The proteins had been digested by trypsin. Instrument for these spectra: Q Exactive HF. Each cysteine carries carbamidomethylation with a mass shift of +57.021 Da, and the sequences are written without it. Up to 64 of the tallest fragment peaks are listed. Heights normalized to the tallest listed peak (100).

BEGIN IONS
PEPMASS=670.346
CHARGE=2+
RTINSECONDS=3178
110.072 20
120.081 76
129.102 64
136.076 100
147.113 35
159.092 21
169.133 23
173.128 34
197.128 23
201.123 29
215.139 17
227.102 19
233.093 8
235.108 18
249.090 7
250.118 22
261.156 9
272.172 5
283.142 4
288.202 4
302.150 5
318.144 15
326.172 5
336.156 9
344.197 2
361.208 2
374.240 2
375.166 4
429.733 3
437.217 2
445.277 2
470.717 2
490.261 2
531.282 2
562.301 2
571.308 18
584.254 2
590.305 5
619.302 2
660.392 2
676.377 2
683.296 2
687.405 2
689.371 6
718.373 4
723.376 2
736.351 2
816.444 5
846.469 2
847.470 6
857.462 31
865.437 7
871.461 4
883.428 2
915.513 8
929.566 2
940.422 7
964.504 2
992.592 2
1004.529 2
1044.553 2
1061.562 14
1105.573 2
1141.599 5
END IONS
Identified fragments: 590.305: y5, 689.371: y6, 857.462: y8, 1004.529: y9, 1105.573: y10, 235.108: b2, 336.156: b3, 318.144: b3-H2O, 120.081: imm F, 136.076: imm Y, 159.092: imm W
Shortlist:
- YATFPAVSAAWR - 90%
Mods: none
Molecular formula: C64H90N16O16
Explained intensity: 38%
Observed mass: 1338.677 Da